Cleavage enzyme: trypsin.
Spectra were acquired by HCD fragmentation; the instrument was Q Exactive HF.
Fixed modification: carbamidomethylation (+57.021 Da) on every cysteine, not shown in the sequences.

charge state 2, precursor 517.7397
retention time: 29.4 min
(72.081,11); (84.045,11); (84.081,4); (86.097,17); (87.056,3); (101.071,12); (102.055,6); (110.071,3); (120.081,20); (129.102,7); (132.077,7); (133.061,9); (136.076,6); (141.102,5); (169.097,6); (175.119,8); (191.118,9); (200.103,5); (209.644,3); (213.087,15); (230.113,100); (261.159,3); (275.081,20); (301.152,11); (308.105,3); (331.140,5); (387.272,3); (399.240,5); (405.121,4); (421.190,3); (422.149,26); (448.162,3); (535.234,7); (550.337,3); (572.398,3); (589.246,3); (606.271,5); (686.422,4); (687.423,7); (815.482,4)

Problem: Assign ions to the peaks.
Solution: y1 (133.06) | y2 (230.11) | y3 (301.15) | b2 (275.08) | b3 (422.15) | b4 (535.23) | b5 (606.27) | y2-NH3 (213.09) | b3-NH3 (405.12) | b5-NH3 (589.25) | a1 (87.06) | internal AP-CO (141.10) | internal AP (169.10) | internal AQ (200.10) | internal FL (261.16) | internal CF (308.11) | internal CFL (421.19) | Q-NH3 immonium (84.05) | L/I immonium (86.10) | Q immonium (101.07) | F immonium (120.08)

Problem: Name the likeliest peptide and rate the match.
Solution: NCFLAQAPN
Assignment confidence: 99%
Not ruled out: none

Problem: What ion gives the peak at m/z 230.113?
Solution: The annotation at m/z 230.113 is y2, which stands for the last 2 residues (PN), charge 1+.

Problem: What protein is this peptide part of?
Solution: Serotransferrin (TF, A0A452RUE7, Ursus americanus), residues 606 to 614 (not unique: other genes encoding it, 2).